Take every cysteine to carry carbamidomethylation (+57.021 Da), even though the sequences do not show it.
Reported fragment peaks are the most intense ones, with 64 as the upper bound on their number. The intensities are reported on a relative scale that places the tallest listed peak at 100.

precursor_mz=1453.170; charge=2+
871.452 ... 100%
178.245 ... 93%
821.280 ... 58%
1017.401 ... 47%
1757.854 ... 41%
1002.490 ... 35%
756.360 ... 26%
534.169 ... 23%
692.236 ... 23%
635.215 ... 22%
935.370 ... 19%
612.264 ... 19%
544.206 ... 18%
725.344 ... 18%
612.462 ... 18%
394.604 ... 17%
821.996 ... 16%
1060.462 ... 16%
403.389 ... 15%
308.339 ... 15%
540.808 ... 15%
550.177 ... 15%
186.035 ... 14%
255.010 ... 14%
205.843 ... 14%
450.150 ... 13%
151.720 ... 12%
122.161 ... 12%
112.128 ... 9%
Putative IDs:
1. (+26.02)-TMDCTGEITLPEGIEMVMPGDNVEIK - 0.40
2. something else - 0.60
Observed mass: 2904.325 Da
Fragment ions:
534.169	b4
612.264	int. PGDNVE
635.215	b5
692.236	b6
821.280	b7
871.452	y8
1002.490	y9
1017.401	b9-H2O
1757.854	y16

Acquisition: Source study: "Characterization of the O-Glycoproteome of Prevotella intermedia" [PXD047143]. Biological source: Prevotella intermedia ATCC 25611 = DSM 20706. Conditions of this sample: strain: ATCC 25611. The digestion used trypsin. The peptide ions were fragmented by HCD; the mass spectrometer was Orbitrap Fusion Lumos.